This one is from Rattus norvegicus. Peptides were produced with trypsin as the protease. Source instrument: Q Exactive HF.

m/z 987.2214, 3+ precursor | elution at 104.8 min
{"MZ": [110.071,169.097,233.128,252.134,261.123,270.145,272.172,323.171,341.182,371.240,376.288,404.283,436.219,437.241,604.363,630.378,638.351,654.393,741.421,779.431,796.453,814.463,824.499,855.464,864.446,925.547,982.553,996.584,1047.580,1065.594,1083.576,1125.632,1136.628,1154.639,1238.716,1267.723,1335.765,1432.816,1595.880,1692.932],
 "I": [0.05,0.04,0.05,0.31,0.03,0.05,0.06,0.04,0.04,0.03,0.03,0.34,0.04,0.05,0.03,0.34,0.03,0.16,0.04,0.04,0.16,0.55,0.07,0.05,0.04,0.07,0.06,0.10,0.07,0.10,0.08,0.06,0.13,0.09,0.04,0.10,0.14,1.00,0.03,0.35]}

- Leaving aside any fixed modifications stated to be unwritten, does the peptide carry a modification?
  Yes. Modification list: a TMTpro tag on the N-terminus.

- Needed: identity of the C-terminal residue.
  Arginine, R.

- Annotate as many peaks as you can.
  - 272.172: y2+
- 371.240: y3+
- 654.393: y6+
- 824.499: y8+
- 925.547: y9+
- 996.584: y10+
- 1125.632: y11+
- 1238.716: y12+
- 1335.765: y13+
- 1432.816: y14+
- 1595.880: y15+
- 1692.932: y16+
- 404.283: b1+
- 630.378: b3+
- 814.463: b5+
- 982.553: b7+
- 1154.639: b9+
- 1267.723: b10+
- 796.453: b5-H2O+
- 1065.594: b8-H2O+
- 1136.628: b9-H2O+
- 376.288: a1+
- 169.097: PA internal
- 233.128: PY-CO internal
- 252.134: PAT-H2O internal
- 261.123: PY internal
- 270.145: PAT internal
- 341.182: PATA internal
- 437.241: PPLE internal

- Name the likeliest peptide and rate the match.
  (+304.21)-VPEPSPATALPYPPLEATGLPSVVPR
Est. probability: 99%